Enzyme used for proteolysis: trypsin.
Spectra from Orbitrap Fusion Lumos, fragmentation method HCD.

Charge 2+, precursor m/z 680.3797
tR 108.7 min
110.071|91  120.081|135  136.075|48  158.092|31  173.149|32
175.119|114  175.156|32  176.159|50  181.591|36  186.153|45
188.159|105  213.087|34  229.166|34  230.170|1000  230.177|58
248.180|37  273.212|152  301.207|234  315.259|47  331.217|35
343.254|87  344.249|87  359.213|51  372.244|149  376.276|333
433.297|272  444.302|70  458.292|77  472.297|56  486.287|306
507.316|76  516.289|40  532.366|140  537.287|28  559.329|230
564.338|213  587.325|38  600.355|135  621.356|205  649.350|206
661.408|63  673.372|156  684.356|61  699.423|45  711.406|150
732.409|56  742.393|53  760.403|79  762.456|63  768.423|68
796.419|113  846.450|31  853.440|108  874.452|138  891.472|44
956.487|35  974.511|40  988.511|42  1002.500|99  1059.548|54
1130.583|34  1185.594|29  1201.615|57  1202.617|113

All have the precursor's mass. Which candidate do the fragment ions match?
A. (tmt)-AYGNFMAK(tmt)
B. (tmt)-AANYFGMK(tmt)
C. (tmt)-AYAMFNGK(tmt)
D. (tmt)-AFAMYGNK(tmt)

B ((tmt)-AANYFGMK(tmt)). Matched fragment ions of the b and y series: 3 for A, 12 for B, 4 for C and 3 for D.

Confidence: near certain, 99%
Fragment matches:
120.081 → imm(F)
136.075 → imm(Y)
230.170 → whole tag
273.212 → a1
301.207 → b1
344.249 → a2
372.244 → b2
376.276 → y1
458.292 → a3
486.287 → b3
507.316 → y2
564.338 → y3
621.356 → a4
649.350 → b4
711.406 → y4
768.423 → a5
796.419 → b5
853.440 → b6
988.511 → y6
1059.548 → y7
Likely interfering peptide: (tmt)-LTDNSNQFQTEVGK(tmt), charge 3, m/z 680.36; its peaks: y2 433.297, b2 444.302, y3 532.366, b3 559.329, y4 661.408, b4 673.372, b5 760.403, y5 762.456, b6 874.452, b7 1002.500